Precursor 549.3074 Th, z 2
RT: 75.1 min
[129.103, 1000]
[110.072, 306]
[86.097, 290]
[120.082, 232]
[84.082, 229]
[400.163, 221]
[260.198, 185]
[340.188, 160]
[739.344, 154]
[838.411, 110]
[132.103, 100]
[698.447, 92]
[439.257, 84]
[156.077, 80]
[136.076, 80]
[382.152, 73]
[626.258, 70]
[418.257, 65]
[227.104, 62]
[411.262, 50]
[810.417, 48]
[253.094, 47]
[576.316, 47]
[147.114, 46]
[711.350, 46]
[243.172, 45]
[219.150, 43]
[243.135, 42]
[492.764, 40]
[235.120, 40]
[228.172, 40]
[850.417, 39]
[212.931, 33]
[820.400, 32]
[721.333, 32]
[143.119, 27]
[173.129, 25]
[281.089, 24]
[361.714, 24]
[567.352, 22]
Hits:
  FDHPELVKL - 99%
Modifications: none; Mass error: +7.8 ppm; Explained intensity: 64%; Bond coverage: 6 of 8; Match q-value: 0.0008; Protein: T-complex protein 1 subunit beta (CCT2, P78371); Position in protein: 335-343; Species: Homo sapiens
What each peak is:
- 110.072: imm(H)
- 86.097: imm(L/I)
- 120.082: imm(F)
- 84.082: imm(K-NH3)
- 400.163: b3
- 260.198: y2
- 340.188: int(PEL)
- 739.344: b6
- 838.411: b7
- 132.103: y1
- 698.447: y6
- 439.257: int(PELV)
- 382.152: b3-H2O
- 626.258: b5
- 418.257: y7^2
- 227.104: int(PE)
- 810.417: a7
- 253.094: int(DH)
- 711.350: a6
- 243.172: y2-NH3
- 243.135: int(EL)
- 235.120: int(HP)
- 228.172: int(VK)
- 820.400: b7-H2O
- 721.333: b6-H2O
- 567.352: int(PELVK)

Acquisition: The biological material was derived from Homo sapiens. Sample conditions: strain: HAP1; material: cultured cells; extract: HLA class I immunopeptides (W6/32 immunoprecipitation). Digestion: none; peptides measured without protease treatment. The instrument was Q Exactive HF, and the fragmentation method was HCD.